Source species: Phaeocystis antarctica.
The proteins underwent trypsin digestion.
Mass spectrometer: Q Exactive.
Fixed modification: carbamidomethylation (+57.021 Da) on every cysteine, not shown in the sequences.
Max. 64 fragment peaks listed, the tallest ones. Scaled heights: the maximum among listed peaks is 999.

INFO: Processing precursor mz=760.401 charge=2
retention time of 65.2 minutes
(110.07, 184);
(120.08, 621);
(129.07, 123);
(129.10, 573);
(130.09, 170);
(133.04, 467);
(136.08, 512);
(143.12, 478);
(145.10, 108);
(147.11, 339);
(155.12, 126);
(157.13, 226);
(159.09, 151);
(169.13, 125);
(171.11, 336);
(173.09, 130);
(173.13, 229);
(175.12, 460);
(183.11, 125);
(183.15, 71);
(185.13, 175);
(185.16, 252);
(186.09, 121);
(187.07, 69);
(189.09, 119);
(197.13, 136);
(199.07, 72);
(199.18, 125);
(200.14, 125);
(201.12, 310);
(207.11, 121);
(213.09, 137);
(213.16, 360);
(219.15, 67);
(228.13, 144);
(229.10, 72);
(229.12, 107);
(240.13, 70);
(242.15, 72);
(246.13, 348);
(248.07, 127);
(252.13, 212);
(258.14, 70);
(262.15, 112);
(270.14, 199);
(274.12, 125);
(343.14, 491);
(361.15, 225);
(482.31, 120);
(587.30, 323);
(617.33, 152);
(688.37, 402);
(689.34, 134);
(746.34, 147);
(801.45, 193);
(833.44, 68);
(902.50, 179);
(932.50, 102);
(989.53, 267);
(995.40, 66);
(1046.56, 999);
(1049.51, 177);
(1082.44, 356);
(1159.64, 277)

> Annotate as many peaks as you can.
175.12 is y1 +R, 262.15 is y2 +S, 617.33 is y5 +NQL, 688.37 is y6 +A, 801.45 is y7 +I, 902.50 is y8 +T, 989.53 is y9 +S, 1046.56 is y10 +G, 1159.64 is y11 +I, 201.12 is b2 +LS, 361.15 is b3 +C, 183.11 is b2-H2O, 343.14 is b3-H2O, 173.13 is a2, 240.13 is internal IGS-H2O, 258.14 is internal IGS, 133.04 is immonium C(cam)

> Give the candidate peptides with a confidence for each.
LSCIGSTIANQLSR
Est. probability: 0.99